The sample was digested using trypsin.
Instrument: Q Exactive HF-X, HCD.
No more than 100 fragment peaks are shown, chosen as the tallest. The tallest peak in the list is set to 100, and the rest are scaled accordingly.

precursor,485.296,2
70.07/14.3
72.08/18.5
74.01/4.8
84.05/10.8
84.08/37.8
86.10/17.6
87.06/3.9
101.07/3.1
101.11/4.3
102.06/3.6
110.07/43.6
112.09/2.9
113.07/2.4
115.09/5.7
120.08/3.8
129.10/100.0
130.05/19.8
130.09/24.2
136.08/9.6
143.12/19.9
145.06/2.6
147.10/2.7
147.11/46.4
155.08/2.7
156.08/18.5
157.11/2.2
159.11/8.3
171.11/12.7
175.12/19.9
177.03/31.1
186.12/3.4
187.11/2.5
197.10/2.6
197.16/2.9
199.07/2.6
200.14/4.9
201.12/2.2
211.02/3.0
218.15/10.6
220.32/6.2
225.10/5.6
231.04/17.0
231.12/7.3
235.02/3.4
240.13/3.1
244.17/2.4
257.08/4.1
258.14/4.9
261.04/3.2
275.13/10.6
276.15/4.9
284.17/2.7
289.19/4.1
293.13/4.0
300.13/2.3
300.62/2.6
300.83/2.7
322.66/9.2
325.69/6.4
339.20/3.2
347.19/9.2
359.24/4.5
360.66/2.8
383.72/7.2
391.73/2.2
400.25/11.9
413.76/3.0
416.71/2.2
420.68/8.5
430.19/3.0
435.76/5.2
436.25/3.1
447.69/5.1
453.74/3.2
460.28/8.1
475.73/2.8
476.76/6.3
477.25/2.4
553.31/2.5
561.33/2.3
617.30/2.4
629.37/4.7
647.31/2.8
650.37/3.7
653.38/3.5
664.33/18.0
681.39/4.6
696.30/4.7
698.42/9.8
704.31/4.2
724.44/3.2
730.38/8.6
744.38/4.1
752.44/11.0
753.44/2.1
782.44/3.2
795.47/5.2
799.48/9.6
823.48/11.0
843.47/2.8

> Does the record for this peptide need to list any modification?
No modification to report.

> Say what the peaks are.
147.11 (y1); 218.15 (y2); 289.19 (y3); 799.48 (y8); 400.25 (y8(2+)); 435.76 (y9(2+)); 171.11 (b2); 752.44 (b8); 823.48 (b9); 129.10 (y1-H2O); 130.09 (y1-NH3); 200.14 (y2-H2O); 201.12 (y2-NH3); 782.44 (y8-NH3); 391.73 (y8-NH3(2+)); 276.15 (b6-NH3(2+)); 143.12 (a2); 240.13 (internal SGL-H2O); 258.14 (internal SGL); 70.07 (immonium P); 72.08 (immonium V); 84.08 (immonium K-NH3); 86.10 (immonium L/I); 101.11 (immonium K); 112.09 (immonium R-NH3)

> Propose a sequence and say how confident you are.
VAPRSGLAAK
Match confidence: 0.98